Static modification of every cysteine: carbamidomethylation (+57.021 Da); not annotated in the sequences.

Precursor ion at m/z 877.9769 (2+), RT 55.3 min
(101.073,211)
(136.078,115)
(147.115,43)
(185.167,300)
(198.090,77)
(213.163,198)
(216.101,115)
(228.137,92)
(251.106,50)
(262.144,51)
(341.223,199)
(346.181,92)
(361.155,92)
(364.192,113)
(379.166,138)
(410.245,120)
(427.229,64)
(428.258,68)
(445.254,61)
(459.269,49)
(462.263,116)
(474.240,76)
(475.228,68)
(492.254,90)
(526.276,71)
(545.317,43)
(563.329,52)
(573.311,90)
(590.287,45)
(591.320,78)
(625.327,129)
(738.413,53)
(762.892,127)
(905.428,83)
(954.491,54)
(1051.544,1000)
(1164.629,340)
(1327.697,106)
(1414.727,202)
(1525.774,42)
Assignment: IVQSYLPSEIYSLDK
Reliability: firm, 99%
Alternatives: none in contention
Modifications: none | Monoisotopic mass: 1753.9138 Da | Precursor error: +14.5 ppm | Explained intensity: 91% | Cleavages seen: 11 of 14 | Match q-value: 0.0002 | Protein: Gfo/Idh/MocA family oxidoreductase (RAK27_08330, A0AAW9K5K4) | Protein positions: 231-245
Peak assignments: imm Q 101.07 | imm Y 136.08 | y(1) 147.12 | a(2) 185.17 | internal QS-H2O 198.09 | b(2) 213.16 | internal QS 216.10 | internal VQ 228.14 | internal SY 251.11 | y(2) 262.14 | b(3) 341.22 | internal SYL-H2O 346.18 | internal QSY-H2O 361.16 | internal SYL 364.19 | internal QSY 379.17 | b(4)-H2O 410.25 | b(4) 428.26 | y(4) 462.26 | internal QSYL 492.25 | y(9) 2+ 526.28 | a(5) 563.33 | b(5)-H2O 573.31 | internal PSEIY 590.29 | b(5) 591.32 | y(5) 625.33 | y(6) 738.41 | y(13)-H2O 2+ 762.89 | y(8) 954.49 | y(9) 1051.54 | y(10) 1164.63 | y(11) 1327.70 | y(12) 1414.73 | y(13)-NH3 1525.77

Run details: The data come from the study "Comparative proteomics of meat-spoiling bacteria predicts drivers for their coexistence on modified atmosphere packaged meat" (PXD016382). Proteolysis was carried out with trypsin. Run on Q Exactive HF-X, fragmented with HCD.